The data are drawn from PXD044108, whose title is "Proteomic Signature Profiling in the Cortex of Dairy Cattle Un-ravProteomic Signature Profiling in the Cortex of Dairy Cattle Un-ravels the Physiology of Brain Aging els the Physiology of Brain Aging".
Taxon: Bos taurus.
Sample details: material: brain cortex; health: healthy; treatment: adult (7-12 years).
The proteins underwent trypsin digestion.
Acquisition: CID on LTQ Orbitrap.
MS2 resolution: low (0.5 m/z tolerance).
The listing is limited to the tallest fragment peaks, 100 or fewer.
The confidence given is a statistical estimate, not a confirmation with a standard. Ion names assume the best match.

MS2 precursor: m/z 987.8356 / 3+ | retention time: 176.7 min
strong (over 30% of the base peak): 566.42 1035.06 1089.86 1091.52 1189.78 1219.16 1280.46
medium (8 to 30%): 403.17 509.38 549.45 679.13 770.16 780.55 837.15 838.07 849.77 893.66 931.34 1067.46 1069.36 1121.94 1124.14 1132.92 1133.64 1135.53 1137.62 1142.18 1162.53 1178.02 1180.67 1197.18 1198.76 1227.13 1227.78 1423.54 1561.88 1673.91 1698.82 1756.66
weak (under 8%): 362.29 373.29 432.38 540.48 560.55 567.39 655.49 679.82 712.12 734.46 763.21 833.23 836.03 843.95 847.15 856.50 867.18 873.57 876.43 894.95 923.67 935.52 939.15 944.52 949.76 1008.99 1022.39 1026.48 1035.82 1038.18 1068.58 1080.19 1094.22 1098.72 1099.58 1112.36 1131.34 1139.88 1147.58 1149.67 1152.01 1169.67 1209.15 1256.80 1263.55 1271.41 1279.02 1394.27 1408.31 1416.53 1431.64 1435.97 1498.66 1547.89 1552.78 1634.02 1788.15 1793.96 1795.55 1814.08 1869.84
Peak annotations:
y(3): 403.17
b(4): 509.38
y(4)-NH3: 549.45
y(4): 566.42
y(4) isotope: 567.39
y(12) 2+: 770.16
y(6): 780.55
b(7) or b(14) 2+: 849.77
y(7): 893.66
b(17) 2+: 1035.06
b(9): 1067.46
b(9) isotope: 1068.58
b(18) 2+: 1091.52
b(19) 2+: 1142.18
b(20)-H2O 2+: 1189.78
b(20) 2+: 1198.76
y(20) 2+: 1227.13
b(21) 2+: 1280.46
b(23) 2+: 1394.27
y(13)-H2O: 1634.02
b(14): 1698.82
b(15)-H2O: 1793.96
Best hit: FTFIPDQAFDQLFQLQEITLYNNR (0.90)
PTMs: none
Formula: C138H201N33O40
Calculated mass: 2960.4709 Da
Precursor error: +4.8 ppm
Intensity explained: 45%
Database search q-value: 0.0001
Measured neutral mass: 2960.485 Da
Order not shown by the fragments: F1-I4, P5-F9, D10-L12, F13-Q14, L15-E17